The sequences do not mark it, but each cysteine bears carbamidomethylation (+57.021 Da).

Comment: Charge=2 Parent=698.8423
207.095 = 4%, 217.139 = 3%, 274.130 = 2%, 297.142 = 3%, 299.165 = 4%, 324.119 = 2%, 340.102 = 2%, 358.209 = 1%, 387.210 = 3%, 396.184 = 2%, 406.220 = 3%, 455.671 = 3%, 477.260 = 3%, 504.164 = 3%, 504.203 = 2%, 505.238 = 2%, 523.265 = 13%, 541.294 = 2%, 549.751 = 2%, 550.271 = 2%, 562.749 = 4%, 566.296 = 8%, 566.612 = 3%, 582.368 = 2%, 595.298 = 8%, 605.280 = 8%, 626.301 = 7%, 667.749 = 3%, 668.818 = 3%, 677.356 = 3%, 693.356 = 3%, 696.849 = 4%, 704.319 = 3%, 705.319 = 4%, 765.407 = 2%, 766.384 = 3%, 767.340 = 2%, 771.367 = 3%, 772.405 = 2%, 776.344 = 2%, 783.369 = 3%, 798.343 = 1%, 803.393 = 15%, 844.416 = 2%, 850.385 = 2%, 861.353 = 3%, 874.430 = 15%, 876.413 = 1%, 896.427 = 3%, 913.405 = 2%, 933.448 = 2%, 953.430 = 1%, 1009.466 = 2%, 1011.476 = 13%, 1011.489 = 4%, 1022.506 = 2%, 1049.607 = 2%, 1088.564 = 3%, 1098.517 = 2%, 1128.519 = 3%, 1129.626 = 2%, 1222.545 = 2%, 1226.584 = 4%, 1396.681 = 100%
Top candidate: AVQSHAVAEEEAR
How sure: almost certain
Formula: C57H93N19O22; Theoretical neutral mass: 1395.6743 Da; Precursor error: -3.0 ppm; Bond coverage: 7 of 12; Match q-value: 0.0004; Taxon: Mus musculus; Neutral mass: 1395.670 Da; Cleavage: one end was not made by the enzyme; Stretches of unproven order: A1-V2, A8-E10, E11-R13
Marked peaks: 523.265 is b5; 605.280 is y11-NH3 2+; 704.319 is y6; 803.393 is y7; 874.430 is y8; 876.413 is b9-NH3; 1011.489 is y9; 1022.506 is b10; 1098.517 is y10; 1226.584 is y11; 1396.681 is precursor

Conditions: Sample: Mus musculus. Sample conditions: material: sperm from caudal epididymis; time: 8 weeks old; multiplexed genotypes: Tmem232 knockout and wild type. Digestion enzyme: trypsin. Recorded on timsTOF Pro. Where isotope peaks gave a fragment's charge, it was converted to its singly charged m/z.